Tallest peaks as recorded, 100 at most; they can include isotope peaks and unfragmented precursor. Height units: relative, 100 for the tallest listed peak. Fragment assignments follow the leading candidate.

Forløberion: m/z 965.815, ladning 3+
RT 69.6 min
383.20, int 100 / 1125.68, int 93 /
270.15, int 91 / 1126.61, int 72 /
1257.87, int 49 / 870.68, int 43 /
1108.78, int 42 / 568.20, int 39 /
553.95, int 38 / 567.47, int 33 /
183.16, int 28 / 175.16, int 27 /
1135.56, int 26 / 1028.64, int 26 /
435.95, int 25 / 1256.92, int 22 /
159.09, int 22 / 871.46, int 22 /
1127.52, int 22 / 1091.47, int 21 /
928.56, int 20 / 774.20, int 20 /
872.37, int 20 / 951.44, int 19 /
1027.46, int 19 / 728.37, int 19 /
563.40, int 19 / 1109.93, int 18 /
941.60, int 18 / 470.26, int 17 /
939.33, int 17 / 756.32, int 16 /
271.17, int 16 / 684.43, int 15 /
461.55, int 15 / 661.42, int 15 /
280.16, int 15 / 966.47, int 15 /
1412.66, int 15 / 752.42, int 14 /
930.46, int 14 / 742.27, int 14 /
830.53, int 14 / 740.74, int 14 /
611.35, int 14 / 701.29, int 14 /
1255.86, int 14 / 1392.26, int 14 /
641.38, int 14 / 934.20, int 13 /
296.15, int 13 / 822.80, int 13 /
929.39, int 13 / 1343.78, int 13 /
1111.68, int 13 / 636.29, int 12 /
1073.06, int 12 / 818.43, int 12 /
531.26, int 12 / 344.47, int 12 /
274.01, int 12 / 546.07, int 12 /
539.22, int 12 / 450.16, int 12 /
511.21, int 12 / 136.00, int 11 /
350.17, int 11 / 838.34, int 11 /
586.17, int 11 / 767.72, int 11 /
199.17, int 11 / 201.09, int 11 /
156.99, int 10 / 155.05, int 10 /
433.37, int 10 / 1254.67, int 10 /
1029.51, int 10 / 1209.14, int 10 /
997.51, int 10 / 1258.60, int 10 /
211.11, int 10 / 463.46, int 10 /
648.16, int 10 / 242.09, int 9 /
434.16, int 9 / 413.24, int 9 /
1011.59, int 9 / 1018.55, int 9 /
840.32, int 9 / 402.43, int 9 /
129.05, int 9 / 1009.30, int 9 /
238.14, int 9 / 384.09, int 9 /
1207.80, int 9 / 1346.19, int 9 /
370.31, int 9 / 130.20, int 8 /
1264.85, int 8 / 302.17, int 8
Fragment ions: 175.16 y1, 402.43 y3, 531.26 y4, 870.68 y7, 435.95 y7²⁺, 941.60 y8, 1028.64 y9, 1125.68 y10, 1254.67 y11, 1108.78 y19²⁺, 211.11 b2, 383.20 b4, 997.51 b10, 568.20 b11²⁺, 1011.59 y9-NH3, 183.16 a2, 563.40 y10²⁺ or b6-H2O, 136.00 Y immonium, 159.09 W immonium, 384.09 b4 iso1, 1029.51 y9 iso1, 1126.61 y10 iso1
Candidates:
  LPGDPTVYPGHWYSAEPSAPLEEVKR	99%
Matched intensity: 35% | Bonds covered: 13 of 25 | Organism: Mycolicibacterium smegmatis | Neutral mass: 2894.423 Da | Order taken from the database: L1-P2, G3-D4, P5-V7, Y8-G10, W12-A15, P20-E22, V24-K25

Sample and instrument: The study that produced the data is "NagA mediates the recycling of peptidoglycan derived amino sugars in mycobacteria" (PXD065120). The analysed material came from Mycolicibacterium smegmatis. The sample: material: whole cells; medium: Middlebrook 7H9; time: mid-exponential phase (OD600 0.8); genotype: wild type. The protease here was trypsin. The data come from Orbitrap Fusion. MS2 resolution: low (0.5 m/z tolerance).